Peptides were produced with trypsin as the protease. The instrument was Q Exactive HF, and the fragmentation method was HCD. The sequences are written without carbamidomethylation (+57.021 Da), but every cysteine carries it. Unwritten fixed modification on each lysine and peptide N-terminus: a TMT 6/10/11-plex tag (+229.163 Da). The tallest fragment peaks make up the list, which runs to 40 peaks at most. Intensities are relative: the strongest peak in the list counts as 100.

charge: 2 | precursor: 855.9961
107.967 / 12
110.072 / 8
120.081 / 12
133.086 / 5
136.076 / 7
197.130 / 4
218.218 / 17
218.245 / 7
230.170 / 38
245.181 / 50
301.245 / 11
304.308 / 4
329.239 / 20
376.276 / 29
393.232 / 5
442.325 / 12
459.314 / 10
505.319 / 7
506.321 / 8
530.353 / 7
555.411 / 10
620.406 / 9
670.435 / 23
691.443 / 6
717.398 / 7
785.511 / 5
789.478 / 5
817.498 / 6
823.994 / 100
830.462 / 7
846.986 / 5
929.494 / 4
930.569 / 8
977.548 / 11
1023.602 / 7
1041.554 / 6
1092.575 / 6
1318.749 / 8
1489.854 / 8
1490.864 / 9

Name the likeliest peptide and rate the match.
VLLDFLM(+15.99)EEK
Posterior probability: 99%

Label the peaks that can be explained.
imm. F = 120.081; intact tag = 230.170; a1 = 301.245; b1 = 329.239; y1 = 376.276; b2 = 442.325; y2 = 505.319; b3 = 555.411; b4 = 670.435; y4-64 = 717.398; b5 = 817.498; precursor-64^2+ = 823.994; precursor-18^2+ = 846.986; y6-64 = 977.548; y6 = 1041.554; y7-64 = 1092.575; y9-64 = 1318.749